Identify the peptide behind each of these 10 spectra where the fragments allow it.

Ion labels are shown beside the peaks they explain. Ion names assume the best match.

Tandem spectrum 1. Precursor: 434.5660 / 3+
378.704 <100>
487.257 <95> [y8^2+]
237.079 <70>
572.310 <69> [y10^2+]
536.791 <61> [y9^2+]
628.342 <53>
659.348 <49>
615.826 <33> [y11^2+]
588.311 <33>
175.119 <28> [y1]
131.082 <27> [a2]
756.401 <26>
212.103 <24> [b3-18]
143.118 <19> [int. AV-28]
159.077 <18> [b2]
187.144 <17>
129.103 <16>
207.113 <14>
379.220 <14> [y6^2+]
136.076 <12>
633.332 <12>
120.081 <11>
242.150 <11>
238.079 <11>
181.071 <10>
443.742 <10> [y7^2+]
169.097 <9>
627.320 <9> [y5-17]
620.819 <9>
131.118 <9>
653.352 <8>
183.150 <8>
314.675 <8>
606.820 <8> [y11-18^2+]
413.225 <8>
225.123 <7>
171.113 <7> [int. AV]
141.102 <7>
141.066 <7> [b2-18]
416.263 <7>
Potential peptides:
* ASAVSELSPRER | very high
Intensity explained: 45%
Source protein: Thyroid hormone receptor-associated protein 3 (THRAP3, Q9Y2W1)
Observed mass: 1300.676 Da

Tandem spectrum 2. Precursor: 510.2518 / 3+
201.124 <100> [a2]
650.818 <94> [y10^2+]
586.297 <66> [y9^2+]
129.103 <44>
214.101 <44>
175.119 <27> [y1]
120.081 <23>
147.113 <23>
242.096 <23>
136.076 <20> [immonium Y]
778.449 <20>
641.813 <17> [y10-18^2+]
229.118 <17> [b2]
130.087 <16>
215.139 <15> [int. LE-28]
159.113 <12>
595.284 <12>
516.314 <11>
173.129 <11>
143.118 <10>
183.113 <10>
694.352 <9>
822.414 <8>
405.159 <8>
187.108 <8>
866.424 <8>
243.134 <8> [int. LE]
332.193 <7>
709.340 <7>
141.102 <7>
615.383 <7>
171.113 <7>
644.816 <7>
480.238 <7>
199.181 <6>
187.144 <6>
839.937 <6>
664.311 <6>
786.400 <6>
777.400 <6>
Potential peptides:
* DLEGSYYLRQER | high
Intensity explained: 49%
Source protein: Dimethylglycine dehydrogenase, mitochondrial (DMGDH, Q9UI17)
Observed mass: 1527.734 Da

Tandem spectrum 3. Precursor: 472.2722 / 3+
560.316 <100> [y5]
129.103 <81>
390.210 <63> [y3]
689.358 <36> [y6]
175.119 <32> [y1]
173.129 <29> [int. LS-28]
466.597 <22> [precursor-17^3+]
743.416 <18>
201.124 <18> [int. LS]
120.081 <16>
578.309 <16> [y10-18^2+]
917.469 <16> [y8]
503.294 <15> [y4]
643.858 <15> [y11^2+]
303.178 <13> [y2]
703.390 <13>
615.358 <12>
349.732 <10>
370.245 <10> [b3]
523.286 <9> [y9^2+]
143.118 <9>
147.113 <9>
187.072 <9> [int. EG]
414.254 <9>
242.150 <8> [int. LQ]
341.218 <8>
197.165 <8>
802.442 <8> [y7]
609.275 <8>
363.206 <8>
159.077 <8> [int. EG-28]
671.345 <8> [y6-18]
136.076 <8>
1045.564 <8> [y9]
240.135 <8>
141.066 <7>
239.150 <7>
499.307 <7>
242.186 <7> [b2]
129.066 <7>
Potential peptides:
* KLQKDLEGLSQR | very high
Intensity explained: 64%
Source protein: Myosin-9 (MYH9, P35579)
Observed mass: 1413.795 Da

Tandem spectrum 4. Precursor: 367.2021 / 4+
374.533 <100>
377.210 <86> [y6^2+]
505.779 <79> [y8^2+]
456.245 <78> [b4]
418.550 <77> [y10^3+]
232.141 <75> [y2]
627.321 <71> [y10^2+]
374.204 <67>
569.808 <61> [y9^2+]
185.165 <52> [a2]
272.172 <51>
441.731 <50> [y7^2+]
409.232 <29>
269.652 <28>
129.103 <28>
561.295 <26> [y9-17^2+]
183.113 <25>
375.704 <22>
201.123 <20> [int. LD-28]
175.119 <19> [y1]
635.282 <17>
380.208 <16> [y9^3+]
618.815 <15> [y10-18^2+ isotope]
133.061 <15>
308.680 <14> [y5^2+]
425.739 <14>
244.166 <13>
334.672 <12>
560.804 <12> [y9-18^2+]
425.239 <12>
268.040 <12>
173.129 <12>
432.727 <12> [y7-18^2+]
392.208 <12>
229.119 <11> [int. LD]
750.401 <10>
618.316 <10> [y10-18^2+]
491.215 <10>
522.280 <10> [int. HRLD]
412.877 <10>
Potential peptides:
* VLDQKEHRLDGR | very high
Intensity explained: 61%
Source protein: Heterogeneous nuclear ribonucleoprotein A/B (HNRNPAB, Q99729)
Observed mass: 1464.779 Da

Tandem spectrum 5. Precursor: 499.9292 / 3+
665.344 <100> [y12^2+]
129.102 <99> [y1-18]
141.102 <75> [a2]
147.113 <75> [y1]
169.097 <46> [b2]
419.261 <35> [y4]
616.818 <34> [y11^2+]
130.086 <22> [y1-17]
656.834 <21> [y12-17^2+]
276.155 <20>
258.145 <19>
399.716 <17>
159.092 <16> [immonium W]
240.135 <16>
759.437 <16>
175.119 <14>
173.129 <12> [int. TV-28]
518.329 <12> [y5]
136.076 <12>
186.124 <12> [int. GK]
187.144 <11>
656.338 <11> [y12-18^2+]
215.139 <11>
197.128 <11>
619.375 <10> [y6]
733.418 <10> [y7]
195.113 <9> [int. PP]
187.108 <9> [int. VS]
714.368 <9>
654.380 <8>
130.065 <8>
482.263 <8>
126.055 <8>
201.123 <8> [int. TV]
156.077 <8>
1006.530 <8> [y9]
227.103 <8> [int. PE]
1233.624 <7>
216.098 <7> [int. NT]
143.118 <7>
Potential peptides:
* APPPESWNTVSGKK | very high
Intensity explained: 75%
Source protein: OTU domain-containing protein 4 (OTUD4, Q01804)
Observed mass: 1496.766 Da

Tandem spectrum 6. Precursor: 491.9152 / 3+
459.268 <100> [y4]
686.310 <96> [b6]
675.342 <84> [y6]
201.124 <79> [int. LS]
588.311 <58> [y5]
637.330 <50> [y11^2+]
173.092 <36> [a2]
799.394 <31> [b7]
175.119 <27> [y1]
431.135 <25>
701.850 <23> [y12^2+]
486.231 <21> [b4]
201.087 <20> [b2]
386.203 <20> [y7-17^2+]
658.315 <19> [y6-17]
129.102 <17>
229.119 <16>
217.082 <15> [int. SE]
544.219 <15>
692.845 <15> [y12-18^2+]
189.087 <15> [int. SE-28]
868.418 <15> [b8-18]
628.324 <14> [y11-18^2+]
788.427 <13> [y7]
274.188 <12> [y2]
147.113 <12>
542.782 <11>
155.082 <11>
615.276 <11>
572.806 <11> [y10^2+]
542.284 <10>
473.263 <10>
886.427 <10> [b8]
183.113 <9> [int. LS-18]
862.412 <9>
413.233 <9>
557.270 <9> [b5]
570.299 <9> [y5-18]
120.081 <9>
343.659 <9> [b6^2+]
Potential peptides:
* AEERAELSEGQVR | very high
Intensity explained: 83%
Observed mass: 1472.724 Da

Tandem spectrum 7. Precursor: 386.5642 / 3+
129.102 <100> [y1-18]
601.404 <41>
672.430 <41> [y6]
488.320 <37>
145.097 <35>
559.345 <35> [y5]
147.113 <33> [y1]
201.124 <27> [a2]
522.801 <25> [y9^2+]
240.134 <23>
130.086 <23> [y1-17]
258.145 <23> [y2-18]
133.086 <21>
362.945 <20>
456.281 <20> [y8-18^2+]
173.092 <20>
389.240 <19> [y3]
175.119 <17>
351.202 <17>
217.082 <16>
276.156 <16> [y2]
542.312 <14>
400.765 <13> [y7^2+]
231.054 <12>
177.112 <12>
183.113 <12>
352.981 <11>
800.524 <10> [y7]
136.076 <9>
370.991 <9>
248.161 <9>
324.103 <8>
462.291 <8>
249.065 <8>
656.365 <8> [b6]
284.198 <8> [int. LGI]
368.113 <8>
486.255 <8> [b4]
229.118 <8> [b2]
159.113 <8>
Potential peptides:
* LDEKLGILEK | very high
Intensity explained: 53%
Source protein: Protein PRRC2C (PRRC2C, Q9Y520)
Observed mass: 1156.671 Da

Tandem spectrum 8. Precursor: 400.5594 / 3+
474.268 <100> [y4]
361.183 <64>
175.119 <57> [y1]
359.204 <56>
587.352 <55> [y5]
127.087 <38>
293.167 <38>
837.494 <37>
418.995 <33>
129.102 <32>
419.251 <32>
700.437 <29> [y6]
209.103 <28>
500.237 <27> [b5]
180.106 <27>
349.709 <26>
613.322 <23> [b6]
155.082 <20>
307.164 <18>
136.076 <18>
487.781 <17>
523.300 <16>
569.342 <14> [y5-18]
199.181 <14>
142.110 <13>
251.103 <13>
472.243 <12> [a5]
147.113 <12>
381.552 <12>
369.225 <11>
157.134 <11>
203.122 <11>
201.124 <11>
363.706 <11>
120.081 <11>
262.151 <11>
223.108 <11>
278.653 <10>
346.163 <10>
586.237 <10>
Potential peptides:
* SPSVELLGEIR | high
Intensity explained: 32%
Source protein: Fibrous sheath CABYR-binding protein (FSCB, Q5H9T9)
Observed mass: 1198.656 Da

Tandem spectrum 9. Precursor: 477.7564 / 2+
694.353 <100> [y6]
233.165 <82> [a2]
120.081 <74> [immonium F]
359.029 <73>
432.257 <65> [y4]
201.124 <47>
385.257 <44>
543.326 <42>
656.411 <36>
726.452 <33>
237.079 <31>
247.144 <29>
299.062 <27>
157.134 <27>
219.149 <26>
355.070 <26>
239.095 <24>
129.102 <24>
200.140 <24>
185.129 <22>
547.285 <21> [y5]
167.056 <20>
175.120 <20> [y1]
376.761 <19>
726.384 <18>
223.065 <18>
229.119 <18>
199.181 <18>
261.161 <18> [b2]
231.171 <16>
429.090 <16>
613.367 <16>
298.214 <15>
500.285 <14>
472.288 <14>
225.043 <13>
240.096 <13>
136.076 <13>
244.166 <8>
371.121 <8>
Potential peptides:
* FIFDVGTR | moderate
Observed mass: 953.498 Da

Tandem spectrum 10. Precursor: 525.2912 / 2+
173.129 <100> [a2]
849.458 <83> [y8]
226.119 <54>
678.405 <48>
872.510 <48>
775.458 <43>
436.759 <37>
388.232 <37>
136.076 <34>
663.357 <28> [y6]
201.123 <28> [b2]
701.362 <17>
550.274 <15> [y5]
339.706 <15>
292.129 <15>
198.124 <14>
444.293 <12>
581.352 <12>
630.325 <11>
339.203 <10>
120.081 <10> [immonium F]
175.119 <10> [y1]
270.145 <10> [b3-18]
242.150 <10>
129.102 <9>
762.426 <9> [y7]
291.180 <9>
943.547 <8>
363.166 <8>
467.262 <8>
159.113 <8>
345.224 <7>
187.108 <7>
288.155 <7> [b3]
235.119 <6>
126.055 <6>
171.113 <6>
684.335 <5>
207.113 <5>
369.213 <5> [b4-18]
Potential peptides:
* TVSVLNGGFR | high
Intensity explained: 38%
Source protein: Thiosulfate sulfurtransferase (TST, Q16762)
Observed mass: 1048.568 Da

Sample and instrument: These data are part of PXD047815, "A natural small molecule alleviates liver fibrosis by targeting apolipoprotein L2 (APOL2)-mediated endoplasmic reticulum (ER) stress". The sample was sourced from Homo sapiens. Experimental condition: strain: LX-2; material: cell lysate; treatment: TGF-β1. Protease: trypsin. The measurements used Q Exactive as the mass spectrometer and HCD for fragmentation.